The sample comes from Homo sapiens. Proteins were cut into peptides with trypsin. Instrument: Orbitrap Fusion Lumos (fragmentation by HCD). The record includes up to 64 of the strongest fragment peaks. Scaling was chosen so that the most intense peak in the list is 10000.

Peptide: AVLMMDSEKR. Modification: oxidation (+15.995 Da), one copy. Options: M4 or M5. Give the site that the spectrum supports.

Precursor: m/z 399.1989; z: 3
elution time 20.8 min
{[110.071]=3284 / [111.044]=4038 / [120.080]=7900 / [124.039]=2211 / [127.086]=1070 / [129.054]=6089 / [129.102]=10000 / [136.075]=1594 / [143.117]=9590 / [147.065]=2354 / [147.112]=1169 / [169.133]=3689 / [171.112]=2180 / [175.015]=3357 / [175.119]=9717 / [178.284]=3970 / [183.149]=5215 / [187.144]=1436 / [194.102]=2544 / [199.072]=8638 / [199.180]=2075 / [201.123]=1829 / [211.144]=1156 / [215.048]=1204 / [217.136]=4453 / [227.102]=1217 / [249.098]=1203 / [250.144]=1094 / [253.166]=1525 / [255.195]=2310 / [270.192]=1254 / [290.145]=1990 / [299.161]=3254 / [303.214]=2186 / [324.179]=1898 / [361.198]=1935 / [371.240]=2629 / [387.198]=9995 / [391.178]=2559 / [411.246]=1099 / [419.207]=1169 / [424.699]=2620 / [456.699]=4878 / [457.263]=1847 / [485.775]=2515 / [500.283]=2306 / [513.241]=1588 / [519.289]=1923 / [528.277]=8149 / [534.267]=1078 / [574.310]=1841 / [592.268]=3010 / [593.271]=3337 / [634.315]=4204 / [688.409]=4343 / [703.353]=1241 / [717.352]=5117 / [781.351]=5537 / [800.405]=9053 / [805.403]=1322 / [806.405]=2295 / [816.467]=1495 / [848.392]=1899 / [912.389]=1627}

Site assignment: M5 (AVLMM[+15.9949]DSEKR). Agreement with y6++ at 391.178 and y6 at 781.351 is found for M5 but not for M4.

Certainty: 0.99
Peaks accounted for: y1 (175.119), y2 (303.214), y4 (519.289), y5 (634.315), y6 (781.351), y6++ (391.178), y7 (912.389), y7++ (456.699), y8++ (513.241), b2 (171.112), y6-CH4SO (717.352), y7-CH4SO (848.392), y7-CH4SO++ (424.699), a2 (143.117)